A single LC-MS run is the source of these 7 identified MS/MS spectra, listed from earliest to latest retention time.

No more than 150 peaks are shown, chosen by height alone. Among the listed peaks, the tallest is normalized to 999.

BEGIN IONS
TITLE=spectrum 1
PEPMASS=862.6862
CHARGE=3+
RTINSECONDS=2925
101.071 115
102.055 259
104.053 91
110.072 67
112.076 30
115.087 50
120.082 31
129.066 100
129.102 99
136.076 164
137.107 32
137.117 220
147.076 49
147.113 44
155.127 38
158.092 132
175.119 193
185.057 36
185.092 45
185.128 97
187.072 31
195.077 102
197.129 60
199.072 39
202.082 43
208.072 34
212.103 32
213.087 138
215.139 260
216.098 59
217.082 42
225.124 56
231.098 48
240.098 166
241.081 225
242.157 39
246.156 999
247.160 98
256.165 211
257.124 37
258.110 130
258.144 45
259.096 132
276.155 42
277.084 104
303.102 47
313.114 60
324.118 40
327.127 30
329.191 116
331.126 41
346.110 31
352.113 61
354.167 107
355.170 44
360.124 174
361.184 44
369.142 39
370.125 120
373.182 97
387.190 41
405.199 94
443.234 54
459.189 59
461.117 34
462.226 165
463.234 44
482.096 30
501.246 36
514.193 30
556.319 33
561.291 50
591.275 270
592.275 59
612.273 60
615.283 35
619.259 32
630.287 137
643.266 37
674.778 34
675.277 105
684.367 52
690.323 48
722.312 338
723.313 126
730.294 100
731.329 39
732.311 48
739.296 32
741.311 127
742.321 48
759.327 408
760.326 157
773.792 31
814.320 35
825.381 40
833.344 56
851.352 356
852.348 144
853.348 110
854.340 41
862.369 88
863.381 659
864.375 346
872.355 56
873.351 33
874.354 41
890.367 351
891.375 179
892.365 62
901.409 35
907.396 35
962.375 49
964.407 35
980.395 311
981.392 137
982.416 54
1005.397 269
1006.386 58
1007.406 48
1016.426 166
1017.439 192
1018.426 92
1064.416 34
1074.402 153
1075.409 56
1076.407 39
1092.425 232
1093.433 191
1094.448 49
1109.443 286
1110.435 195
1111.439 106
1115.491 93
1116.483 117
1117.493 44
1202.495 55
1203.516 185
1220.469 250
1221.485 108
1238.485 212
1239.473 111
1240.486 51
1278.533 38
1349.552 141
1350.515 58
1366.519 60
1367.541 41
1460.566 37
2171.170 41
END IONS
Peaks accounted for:
- 175.12: y1
- 246.16: y2
- 361.18: y3
- 462.23: y4
- 591.28: y5
- 722.31: y6
- 851.35: y7
- 980.40: y8
- 1109.44: y9
- 1238.49: y10
- 217.08: b2
- 373.18: b3
- 501.25: b4
- 630.29: b5
- 759.33: b6
- 890.37: b7
- 1005.40: b8
- 1092.43: b9
- 1220.47: b10
- 674.78: b11²⁺
- 739.30: b12²⁺
- 158.09: y1-NH3
- 833.34: y7-H2O
- 962.38: y8-H2O
- 199.07: b2-H2O
- 612.27: b5-H2O
- 741.31: b6-H2O
- 872.36: b7-H2O
- 1074.40: b9-H2O
- 1460.57: b12-NH3
- 730.29: b12-H2O²⁺
- 102.06: a1
- 731.33: a6
- 862.37: a7
- 187.07: internal DA
- 213.09: internal ET-H2O
- 216.10: internal SQ
- 231.10: internal ET
- 240.10: internal QE-H2O
- 257.12: internal QQ
- 258.11: internal QE
- 313.11: internal N[Deamidated]SQ-H2O
- 331.13: internal N[Deamidated]SQ
- 101.07: imm Q
- 104.05: imm M
- 247.16: y2 13C
- 592.28: y5 13C
- 723.31: y6 13C
- 742.32: b6-H2O 13C
- 760.33: b6 13C
- 852.35: y7 13C
- 853.35: y7 13C2
- 873.35: b7-H2O 13C
- 891.38: b7 13C
- 981.39: y8 13C
- 1075.41: b9-H2O 13C
- 1076.41: b9-H2O 13C2
- 1093.43: b9 13C
Top candidate: ESRQEEMN[Deamidated]SQQEEEEMETDAR
Match confidence: 99%
Alternative assignments: nothing close
Modifications: deamidation on N8 | Precursor error: +9.2 ppm | Share of listed intensity explained: 53% | Protein: Splicing factor 3B subunit 2 (SF3B2, Q13435) | Observed mass: 2585.037 Da | Residues the ladder does not order: E1-S2

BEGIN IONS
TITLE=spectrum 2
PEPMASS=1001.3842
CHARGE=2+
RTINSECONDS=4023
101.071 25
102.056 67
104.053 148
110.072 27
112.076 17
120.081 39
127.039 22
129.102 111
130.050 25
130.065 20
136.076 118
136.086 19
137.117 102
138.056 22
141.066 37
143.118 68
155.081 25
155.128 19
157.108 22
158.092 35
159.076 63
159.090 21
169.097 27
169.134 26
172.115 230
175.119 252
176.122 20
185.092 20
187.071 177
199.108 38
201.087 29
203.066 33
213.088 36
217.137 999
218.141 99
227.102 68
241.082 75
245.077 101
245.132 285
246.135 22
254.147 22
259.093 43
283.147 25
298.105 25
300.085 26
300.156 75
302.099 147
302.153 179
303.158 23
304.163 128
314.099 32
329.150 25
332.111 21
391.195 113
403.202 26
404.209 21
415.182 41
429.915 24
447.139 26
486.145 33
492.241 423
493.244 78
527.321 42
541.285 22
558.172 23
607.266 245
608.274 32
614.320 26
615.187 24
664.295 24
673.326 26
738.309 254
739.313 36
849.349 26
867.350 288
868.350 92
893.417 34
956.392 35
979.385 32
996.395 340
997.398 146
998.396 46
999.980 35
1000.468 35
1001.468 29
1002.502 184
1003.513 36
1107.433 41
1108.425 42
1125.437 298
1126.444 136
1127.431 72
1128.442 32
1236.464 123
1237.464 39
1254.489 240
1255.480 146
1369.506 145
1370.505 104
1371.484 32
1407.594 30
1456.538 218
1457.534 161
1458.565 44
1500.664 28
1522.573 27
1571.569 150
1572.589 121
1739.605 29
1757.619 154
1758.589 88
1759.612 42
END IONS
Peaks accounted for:
- 175.12: y1
- 304.16: y2
- 391.20: y3
- 492.24: y4
- 607.27: y5
- 738.31: y6
- 867.35: y7
- 996.40: y8
- 1125.44: y9
- 1254.49: y10
- 1369.51: y11
- 1456.54: y12
- 1571.57: y13
- 1757.62: y15
- 245.13: b2
- 302.15: b3
- 157.11: y1-H2O
- 158.09: y1-NH3
- 849.35: y7-H2O
- 1107.43: y9-H2O
- 1236.46: y10-H2O
- 1739.61: y15-H2O
- 217.14: a2
- 159.08: internal GE-CO
- 187.07: internal GE
- 203.07: internal DS
- 241.08: internal EE-H2O
- 245.08: internal ED
- 259.09: internal EE
- 300.16: internal LGE
- 302.10: internal GED
- 314.10: internal EDS-H2O
- 332.11: internal EDS
- 415.18: internal LGED
- 447.14: internal EDSD
- 102.06: imm E
- 104.05: imm M
- 176.12: y1 13C
- 218.14: a2 13C
- 246.14: b2 13C
- 303.16: b3 13C
- 493.24: y4 13C
- 608.27: y5 13C
- 739.31: y6 13C
- 868.35: y7 13C
- 997.40: y8 13C
- 998.40: y8 13C2
- 1126.44: y9 13C
- 1237.46: y10-H2O 13C
- 1370.51: y11 13C
- 1457.53: y12 13C
Top candidate: MLGEDSDEEEEMDTSER
Match confidence: 99%
Alternative assignments: nothing close
Modifications: none | Precursor error: +3.8 ppm | Share of listed intensity explained: 72% | Protein: Kanadaptin (SLC4A1AP, Q9BWU0) | Observed mass: 2000.754 Da | Residues the ladder does not order: M1-L2

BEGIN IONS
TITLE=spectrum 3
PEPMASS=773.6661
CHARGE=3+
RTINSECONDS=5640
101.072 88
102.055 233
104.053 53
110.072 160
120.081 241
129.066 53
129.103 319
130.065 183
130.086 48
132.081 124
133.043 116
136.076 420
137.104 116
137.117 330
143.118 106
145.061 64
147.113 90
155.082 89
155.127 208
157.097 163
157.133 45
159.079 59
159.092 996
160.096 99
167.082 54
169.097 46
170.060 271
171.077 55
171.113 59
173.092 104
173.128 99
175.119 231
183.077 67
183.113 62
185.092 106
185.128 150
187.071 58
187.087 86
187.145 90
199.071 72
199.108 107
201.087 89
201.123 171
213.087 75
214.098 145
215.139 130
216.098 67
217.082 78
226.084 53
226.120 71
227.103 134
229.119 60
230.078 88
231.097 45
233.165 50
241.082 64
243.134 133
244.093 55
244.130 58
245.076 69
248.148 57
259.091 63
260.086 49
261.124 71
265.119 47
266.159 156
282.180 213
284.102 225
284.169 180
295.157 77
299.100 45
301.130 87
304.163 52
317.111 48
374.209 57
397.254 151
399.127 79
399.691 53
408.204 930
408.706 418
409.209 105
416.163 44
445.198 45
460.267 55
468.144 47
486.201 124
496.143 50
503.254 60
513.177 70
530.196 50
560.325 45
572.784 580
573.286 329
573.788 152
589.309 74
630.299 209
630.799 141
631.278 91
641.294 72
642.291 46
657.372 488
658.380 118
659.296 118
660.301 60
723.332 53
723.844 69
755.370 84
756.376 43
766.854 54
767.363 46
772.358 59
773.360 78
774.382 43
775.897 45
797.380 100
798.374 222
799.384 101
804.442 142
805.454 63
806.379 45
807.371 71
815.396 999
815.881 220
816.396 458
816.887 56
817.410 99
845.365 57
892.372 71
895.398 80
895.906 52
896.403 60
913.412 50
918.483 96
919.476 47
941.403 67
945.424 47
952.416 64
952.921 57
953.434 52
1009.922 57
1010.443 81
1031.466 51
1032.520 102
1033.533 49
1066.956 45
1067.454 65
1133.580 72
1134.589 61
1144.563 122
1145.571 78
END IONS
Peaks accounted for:
- 175.12: y1
- 304.16: y2
- 460.27: y3
- 589.31: y4
- 295.16: y4²⁺
- 815.40: y6
- 408.20: y6²⁺
- 1144.56: y9
- 572.78: y9²⁺
- 630.30: y10²⁺
- 723.33: y11²⁺
- 766.85: y12²⁺
- 895.40: y14²⁺
- 952.42: y15²⁺
- 1009.92: y16²⁺
- 1066.96: y17²⁺
- 301.13: b2
- 530.20: b4
- 798.37: y6-NH3
- 399.69: y6-NH3²⁺
- 913.41: y7-NH3
- 806.38: y13-H2O²⁺
- 284.10: b2-NH3
- 399.13: b3-NH3
- 513.18: b4-NH3
- 486.20: internal PSWN[Deamidated]
- 641.29: internal PEERE
- 102.06: imm E
- 133.04: imm C(cam)
- 159.09: imm W
- 160.10: imm W 13C
- 408.71: y6²⁺ 13C
- 409.21: y6²⁺ 13C2
- 573.29: y9²⁺ 13C
- 573.79: y9²⁺ 13C2
- 630.80: y10²⁺ 13C
- 642.29: internal PEERE 13C
- 767.36: y12²⁺ 13C
- 799.38: y6-NH3 13C
- 816.40: y6 13C
- 895.91: y14²⁺ 13C
- 896.40: y14²⁺ 13C2
- 952.92: y15²⁺ 13C
- 1067.45: y17²⁺ 13C
- 1145.57: y9 13C
Top candidate: WNDNC[Carbamidomethyl]PSWN[Deamidated]TIDPEERER
Match confidence: 99%
Alternative assignments: nothing close
Modifications: carbamidomethylation on C5 and deamidation on N9 | Precursor error: +4.6 ppm | Share of listed intensity explained: 44% | Protein: Calpain-2 catalytic subunit (CAPN2, P17655) | Observed mass: 2317.976 Da | Residues the ladder does not order: C5-P6, T10-D12, P13-E14

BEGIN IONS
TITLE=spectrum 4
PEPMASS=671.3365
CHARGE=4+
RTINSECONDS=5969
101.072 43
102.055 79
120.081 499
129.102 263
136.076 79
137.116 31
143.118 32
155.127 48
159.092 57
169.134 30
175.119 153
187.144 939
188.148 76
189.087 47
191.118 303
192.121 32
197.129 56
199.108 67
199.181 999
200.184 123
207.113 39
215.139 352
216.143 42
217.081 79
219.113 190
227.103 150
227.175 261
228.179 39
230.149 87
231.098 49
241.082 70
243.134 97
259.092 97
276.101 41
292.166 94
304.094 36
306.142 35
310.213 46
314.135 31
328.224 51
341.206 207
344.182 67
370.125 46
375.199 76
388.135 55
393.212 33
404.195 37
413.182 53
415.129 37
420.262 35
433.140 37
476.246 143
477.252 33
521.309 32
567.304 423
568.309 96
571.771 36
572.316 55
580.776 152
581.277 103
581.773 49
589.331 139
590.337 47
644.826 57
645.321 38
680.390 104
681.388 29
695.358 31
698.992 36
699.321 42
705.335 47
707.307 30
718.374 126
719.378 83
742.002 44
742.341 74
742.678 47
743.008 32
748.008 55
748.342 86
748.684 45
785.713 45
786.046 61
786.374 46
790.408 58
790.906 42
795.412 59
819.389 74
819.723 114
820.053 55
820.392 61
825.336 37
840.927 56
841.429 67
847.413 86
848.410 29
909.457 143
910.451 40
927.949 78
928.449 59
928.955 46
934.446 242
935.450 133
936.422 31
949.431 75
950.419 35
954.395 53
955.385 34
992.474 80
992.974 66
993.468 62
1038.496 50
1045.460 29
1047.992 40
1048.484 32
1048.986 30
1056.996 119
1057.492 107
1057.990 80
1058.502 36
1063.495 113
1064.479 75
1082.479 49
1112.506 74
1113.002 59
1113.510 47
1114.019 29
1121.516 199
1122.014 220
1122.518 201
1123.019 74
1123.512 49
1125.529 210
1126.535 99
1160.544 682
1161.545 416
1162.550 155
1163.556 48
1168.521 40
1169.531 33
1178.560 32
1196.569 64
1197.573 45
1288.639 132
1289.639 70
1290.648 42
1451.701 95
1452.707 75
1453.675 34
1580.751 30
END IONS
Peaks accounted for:
- 175.12: y1
- 375.20: y3
- 476.25: y4
- 589.33: y5
- 718.37: y6
- 847.41: y7
- 934.45: y8
- 1063.50: y9
- 1160.54: y10
- 580.78: y10²⁺
- 1288.64: y11
- 644.83: y11²⁺
- 1451.70: y12
- 927.95: y15²⁺
- 992.47: y16²⁺
- 1057.00: y17²⁺
- 1121.52: y18²⁺
- 748.01: y18³⁺
- 785.71: y19³⁺
- 819.39: y20³⁺
- 227.18: b2
- 328.22: b3
- 571.77: y10-H2O²⁺
- 1047.99: y17-H2O²⁺
- 1112.51: y18-H2O²⁺
- 310.21: b3-H2O
- 909.46: b15-H2O²⁺
- 1038.50: b17-H2O²⁺
- 199.18: a2
- 187.14: internal IT-CO
- 189.09: internal ES-CO
- 197.13: internal IT-H2O
- 199.11: internal PE-CO
- 215.14: internal IT
- 217.08: internal ES
- 227.10: internal PE
- 231.10: internal EE-CO
- 241.08: internal EE-H2O
- 243.13: internal LE
- 259.09: internal EE
- 292.17: internal YK
- 314.14: internal PES
- 344.18: internal TLE
- 370.13: internal EEE-H2O
- 388.14: internal EEE
- 404.20: internal MTK[Carbamyl]
- 102.06: imm E
- 136.08: imm Y
- 188.15: internal IT-CO 13C
- 200.18: a2 13C
- 216.14: internal IT 13C
- 228.18: b2 13C
- 477.25: y4 13C
- 581.28: y10²⁺ 13C
- 581.77: y10²⁺ 13C2
- 590.34: y5 13C
- 719.38: y6 13C
- 748.34: y18³⁺ 13C
- 786.05: y19³⁺ 13C
- 786.37: y19³⁺ 13C2
- 819.72: y20³⁺ 13C
- 820.05: y20³⁺ 13C2
- 820.39: y20³⁺ 13C3
- 848.41: y7 13C
- 928.45: y15²⁺ 13C
- 928.96: y15²⁺ 13C2
- 935.45: y8 13C
- 992.97: y16²⁺ 13C
- 993.47: y16²⁺ 13C2
- 1057.49: y17²⁺ 13C
- 1057.99: y17²⁺ 13C2
- 1113.00: y18-H2O²⁺ 13C
- 1113.51: y18-H2O²⁺ 13C2
- 1114.02: y18-H2O²⁺ 13C3
- 1122.01: y18²⁺ 13C
- 1122.52: y18²⁺ 13C2
- 1123.02: y18²⁺ 13C3
- 1161.55: y10 13C
- 1162.55: y10 13C2
- 1163.56: y10 13C3
- 1289.64: y11 13C
- 1290.65: y11 13C2
- 1452.71: y12 13C
Top candidate: LITLEEEMTK[Carbamyl]YKPESEELTAER
Match confidence: 98%
Alternative assignments: nothing close
Modifications: carbamylation on K10 | Precursor error: +2.4 ppm | Share of listed intensity explained: 68% | Protein: Protein disulfide-isomerase (P4HB, P07237) | Observed mass: 2681.317 Da | Residues the ladder does not order: M8-K10, A20-E21

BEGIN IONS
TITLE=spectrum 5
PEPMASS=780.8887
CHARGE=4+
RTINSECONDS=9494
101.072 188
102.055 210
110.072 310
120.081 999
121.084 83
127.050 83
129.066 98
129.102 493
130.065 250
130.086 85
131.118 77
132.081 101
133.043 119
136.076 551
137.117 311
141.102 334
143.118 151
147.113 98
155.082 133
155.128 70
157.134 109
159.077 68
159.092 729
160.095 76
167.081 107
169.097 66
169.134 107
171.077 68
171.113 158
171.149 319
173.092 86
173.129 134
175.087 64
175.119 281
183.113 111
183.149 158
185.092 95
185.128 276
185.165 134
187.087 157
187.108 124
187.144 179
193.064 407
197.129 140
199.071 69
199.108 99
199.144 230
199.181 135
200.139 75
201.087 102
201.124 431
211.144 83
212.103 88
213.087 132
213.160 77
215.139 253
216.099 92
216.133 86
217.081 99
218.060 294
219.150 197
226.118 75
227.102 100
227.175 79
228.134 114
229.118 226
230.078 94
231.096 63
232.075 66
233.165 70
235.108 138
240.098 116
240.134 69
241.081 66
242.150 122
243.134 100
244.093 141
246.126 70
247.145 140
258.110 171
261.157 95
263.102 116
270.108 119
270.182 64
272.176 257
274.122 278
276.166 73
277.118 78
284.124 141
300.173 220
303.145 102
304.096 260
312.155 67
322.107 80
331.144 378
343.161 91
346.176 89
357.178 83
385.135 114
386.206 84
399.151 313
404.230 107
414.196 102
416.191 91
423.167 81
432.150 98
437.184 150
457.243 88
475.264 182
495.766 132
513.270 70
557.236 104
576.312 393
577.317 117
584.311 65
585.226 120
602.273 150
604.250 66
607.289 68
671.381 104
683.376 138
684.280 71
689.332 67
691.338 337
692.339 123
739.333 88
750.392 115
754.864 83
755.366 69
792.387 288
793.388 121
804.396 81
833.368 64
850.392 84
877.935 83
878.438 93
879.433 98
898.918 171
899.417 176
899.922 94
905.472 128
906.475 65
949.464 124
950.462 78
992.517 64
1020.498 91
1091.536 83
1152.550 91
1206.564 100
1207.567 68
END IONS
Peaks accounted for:
- 175.12: y1
- 276.17: y2
- 404.23: y3
- 475.26: y4
- 576.31: y5
- 691.34: y6
- 346.18: y6²⁺
- 792.39: y7
- 905.47: y8
- 1020.50: y9
- 1091.54: y10
- 1206.56: y11
- 754.86: y14²⁺
- 804.40: y15²⁺
- 877.94: y16²⁺
- 199.14: b2
- 270.18: b3
- 513.27: b6
- 683.38: b8
- 949.46: b19-NH3²⁺
- 171.15: a2
- 242.15: internal AGL
- 244.09: internal ADG
- 284.12: internal PGE
- 343.16: internal VADG
- 399.15: internal PGED
- 101.07: imm Q
- 102.06: imm E
- 120.08: imm F
- 159.09: imm W
- 121.08: imm F 13C
- 160.10: imm W 13C
- 577.32: y5 13C
- 692.34: y6 13C
- 755.37: y14²⁺ 13C
- 793.39: y7 13C
- 878.44: y16²⁺ 13C
- 906.48: y8 13C
- 1207.57: y11 13C
Top candidate: VVADGAGLPGEDWVFVSSKDADLTDTAQTR
Match confidence: 90%
Alternative assignments: nothing close
Modifications: none | Precursor error: +6.7 ppm | Share of listed intensity explained: 32% | Protein: GDP-L-fucose synthase (GFUS, Q13630) | Observed mass: 3119.526 Da | Residues the ladder does not order: D4-A6, G7-L8, P9-V14, S17-K19

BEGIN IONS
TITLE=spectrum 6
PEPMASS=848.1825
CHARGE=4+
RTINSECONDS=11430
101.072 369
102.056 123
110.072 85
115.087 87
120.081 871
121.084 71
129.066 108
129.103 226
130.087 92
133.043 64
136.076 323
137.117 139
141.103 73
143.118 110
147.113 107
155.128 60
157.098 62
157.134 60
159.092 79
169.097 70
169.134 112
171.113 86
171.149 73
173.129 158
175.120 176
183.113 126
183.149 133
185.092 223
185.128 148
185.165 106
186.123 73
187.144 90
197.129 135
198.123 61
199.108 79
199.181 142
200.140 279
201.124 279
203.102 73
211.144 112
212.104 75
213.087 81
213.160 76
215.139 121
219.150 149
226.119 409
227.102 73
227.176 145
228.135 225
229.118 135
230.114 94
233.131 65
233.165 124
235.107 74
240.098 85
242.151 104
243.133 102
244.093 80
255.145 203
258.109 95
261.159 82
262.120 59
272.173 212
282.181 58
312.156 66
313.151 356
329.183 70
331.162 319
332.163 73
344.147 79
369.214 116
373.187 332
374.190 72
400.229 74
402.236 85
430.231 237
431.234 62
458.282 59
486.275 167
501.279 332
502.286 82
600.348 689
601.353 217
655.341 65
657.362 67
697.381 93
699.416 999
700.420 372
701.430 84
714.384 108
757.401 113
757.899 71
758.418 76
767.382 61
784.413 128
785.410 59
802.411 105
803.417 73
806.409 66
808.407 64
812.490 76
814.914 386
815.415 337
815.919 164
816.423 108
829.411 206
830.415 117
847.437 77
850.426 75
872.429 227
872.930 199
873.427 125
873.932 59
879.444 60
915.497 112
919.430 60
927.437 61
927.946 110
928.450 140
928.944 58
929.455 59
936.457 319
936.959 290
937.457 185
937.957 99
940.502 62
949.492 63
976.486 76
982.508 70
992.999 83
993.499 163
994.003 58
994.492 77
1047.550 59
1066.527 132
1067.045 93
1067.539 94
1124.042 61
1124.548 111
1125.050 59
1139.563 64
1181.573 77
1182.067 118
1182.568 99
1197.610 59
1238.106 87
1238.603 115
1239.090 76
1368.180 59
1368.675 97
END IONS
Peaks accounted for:
- 175.12: y1
- 272.17: y2
- 400.23: y3
- 501.28: y4
- 600.35: y5
- 699.42: y6
- 757.40: y13²⁺
- 814.91: y14²⁺
- 872.43: y15²⁺
- 936.46: y16²⁺
- 993.00: y17²⁺
- 1066.53: y18²⁺
- 1124.04: y19²⁺
- 1181.57: y20²⁺
- 1238.11: y21²⁺
- 1368.18: y23²⁺
- 203.10: b2
- 331.16: b3
- 430.23: b4
- 655.34: b6
- 802.41: b7
- 915.50: b8
- 255.15: y2-NH3
- 1197.61: y10-H2O
- 806.41: y14-NH3²⁺
- 927.95: y16-NH3²⁺
- 185.09: b2-H2O
- 313.15: b3-H2O
- 402.24: a4
- 169.13: internal VP-CO
- 173.13: internal VT-CO
- 183.11: internal VT-H2O
- 185.17: internal IV-CO
- 197.13: internal VP
- 198.12: internal PQ-CO
- 199.18: internal IL-CO
- 200.14: internal QV-CO
- 201.12: internal VT
- 212.10: internal TQ-H2O
- 213.16: internal IV
- 226.12: internal PQ
- 227.18: internal IL
- 228.14: internal QV
- 229.12: internal LD
- 230.11: internal TQ
- 233.17: internal FI-CO
- 242.15: internal IQ
- 244.09: internal QN[Deamidated]
- 261.16: internal FI
- 329.18: internal TQV
- 344.15: internal LDD
- 373.19: internal PQF
- 486.28: internal PQFI
- 714.38: internal PQFILD
- 101.07: imm Q
- 102.06: imm E
- 120.08: imm F
- 133.04: imm C(cam)
- 121.08: imm F 13C
- 332.16: b3 13C
- 374.19: internal PQF 13C
- 431.23: b4 13C
- 502.29: y4 13C
- 601.35: y5 13C
- 700.42: y6 13C
- 701.43: y6 13C2
- 757.90: y13²⁺ 13C
- 803.42: b7 13C
- 815.42: y14²⁺ 13C
- 815.92: y14²⁺ 13C2
- 816.42: y14²⁺ 13C3
- 872.93: y15²⁺ 13C
- 873.43: y15²⁺ 13C2
- 873.93: y15²⁺ 13C3
- 928.45: y16-NH3²⁺ 13C
- 928.94: y16-NH3²⁺ 13C2
- 936.96: y16²⁺ 13C
- 937.46: y16²⁺ 13C2
- 937.96: y16²⁺ 13C3
- 993.50: y17²⁺ 13C
- 994.00: y17²⁺ 13C2
- 1124.55: y19²⁺ 13C
- 1125.05: y19²⁺ 13C2
- 1182.07: y20²⁺ 13C
- 1182.57: y20²⁺ 13C2
- 1238.60: y21²⁺ 13C
- 1368.68: y23²⁺ 13C
Top candidate: TTQVPQFILDDFIQN[Deamidated]DRAAEC[Carbamidomethyl]NIVVTQPR
Match confidence: 98%
Alternative assignments: nothing close
Modifications: deamidation on N15 and carbamidomethylation on C21 | Precursor error: +8.5 ppm | Share of listed intensity explained: 72% | Protein: ATP-dependent RNA helicase A (DHX9, Q08211) | Observed mass: 3388.701 Da | Residues the ladder does not order: P5-Q6, R17-I23

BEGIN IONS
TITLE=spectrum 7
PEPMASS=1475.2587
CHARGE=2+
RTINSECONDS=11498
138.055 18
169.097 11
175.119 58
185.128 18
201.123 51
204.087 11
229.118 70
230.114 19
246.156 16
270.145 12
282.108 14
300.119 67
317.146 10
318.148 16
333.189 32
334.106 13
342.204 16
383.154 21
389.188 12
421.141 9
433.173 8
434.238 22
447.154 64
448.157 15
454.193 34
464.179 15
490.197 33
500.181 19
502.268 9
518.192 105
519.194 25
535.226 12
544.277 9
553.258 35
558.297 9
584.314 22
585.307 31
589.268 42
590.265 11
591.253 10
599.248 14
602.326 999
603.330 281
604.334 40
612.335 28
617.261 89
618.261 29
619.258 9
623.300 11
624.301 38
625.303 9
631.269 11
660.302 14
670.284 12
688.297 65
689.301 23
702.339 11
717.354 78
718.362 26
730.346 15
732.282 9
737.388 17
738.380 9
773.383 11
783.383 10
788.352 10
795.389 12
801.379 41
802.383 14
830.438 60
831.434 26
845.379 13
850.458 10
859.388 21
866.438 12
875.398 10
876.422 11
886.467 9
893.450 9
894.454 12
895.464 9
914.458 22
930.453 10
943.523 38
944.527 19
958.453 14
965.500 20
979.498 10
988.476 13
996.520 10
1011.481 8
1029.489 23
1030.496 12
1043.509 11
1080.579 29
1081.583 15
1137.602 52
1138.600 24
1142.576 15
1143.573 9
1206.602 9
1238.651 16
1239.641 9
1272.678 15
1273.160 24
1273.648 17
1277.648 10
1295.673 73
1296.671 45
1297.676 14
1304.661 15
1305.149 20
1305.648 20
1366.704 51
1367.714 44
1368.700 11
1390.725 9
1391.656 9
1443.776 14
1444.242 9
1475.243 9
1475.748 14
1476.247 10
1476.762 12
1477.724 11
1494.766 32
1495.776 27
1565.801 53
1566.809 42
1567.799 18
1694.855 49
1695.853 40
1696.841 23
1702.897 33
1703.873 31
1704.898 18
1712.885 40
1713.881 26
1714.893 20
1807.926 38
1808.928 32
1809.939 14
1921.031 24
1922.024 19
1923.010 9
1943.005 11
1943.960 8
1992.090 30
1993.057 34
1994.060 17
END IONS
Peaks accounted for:
- 175.12: y1
- 246.16: y2
- 333.19: y3
- 434.24: y4
- 602.33: y6
- 717.35: y7
- 830.44: y8
- 943.52: y9
- 1080.58: y10
- 1137.60: y11
- 1238.65: y12
- 1295.67: y13
- 1366.70: y14
- 1494.77: y15
- 1565.80: y16
- 1694.86: y17
- 1807.93: y18
- 1921.03: y19
- 996.52: y20²⁺
- 1304.66: y26²⁺
- 229.12: b2
- 342.20: b3
- 788.35: b7
- 859.39: b8
- 958.45: b9
- 1029.49: b10
- 1142.58: b11
- 584.31: y6-H2O
- 585.31: y6-NH3
- 1277.65: y13-H2O
- 1477.72: y15-NH3
- 623.30: b6-H2O
- 795.39: b8-CH4SO
- 894.45: b9-CH4SO
- 965.50: b10-CH4SO
- 1011.48: b10-H2O
- 201.12: a2
- 169.10: internal PA
- 185.13: internal AL
- 230.11: internal AGT
- 270.15: internal PAT
- 282.11: internal PSD-H2O
- 300.12: internal PSD
- 318.15: internal M[Oxidation]AV
- 334.11: internal DM[Oxidation]A
- 389.19: internal M[Oxidation]AVA
- 421.14: internal SDM[Oxidation]A
- 433.17: internal DM[Oxidation]AV
- 447.15: internal PSDM[Oxidation]
- 518.19: internal PSDM[Oxidation]A
- 617.26: internal PSDM[Oxidation]AV
- 448.16: internal PSDM[Oxidation] 13C
- 519.19: internal PSDM[Oxidation]A 13C
- 603.33: y6 13C
- 604.33: y6 13C2
- 618.26: internal PSDM[Oxidation]AV 13C
- 718.36: y7 13C
- 895.46: b9-CH4SO 13C
- 944.53: y9 13C
- 1030.50: b10 13C
- 1081.58: y10 13C
- 1138.60: y11 13C
- 1143.57: b11 13C
- 1296.67: y13 13C
- 1297.68: y13 13C2
- 1367.71: y14 13C
- 1495.78: y15 13C
- 1566.81: y16 13C
- 1695.85: y17 13C
- 1808.93: y18 13C
- 1809.94: y18 13C2
- 1922.02: y19 13C
Top candidate: DLLPSDM[Oxidation]AVALLEAQAGTGHIIDPATSAR
Match confidence: 99%
Alternative assignments: nothing close
Modifications: oxidation on M7 | Precursor error: +3.9 ppm | Share of listed intensity explained: 71% | Protein: Plectin (PLEC, Q15149) | Observed mass: 2948.503 Da | Residues the ladder does not order: D1-L2, P4-M7, P24-A25

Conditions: Organism of origin: Homo sapiens. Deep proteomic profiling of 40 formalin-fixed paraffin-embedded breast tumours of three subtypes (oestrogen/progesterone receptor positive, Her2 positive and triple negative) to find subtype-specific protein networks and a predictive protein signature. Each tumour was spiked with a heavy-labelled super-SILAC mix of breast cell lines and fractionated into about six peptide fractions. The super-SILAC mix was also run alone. The proteins were cleaved with trypsin. The fragments were produced by HCD.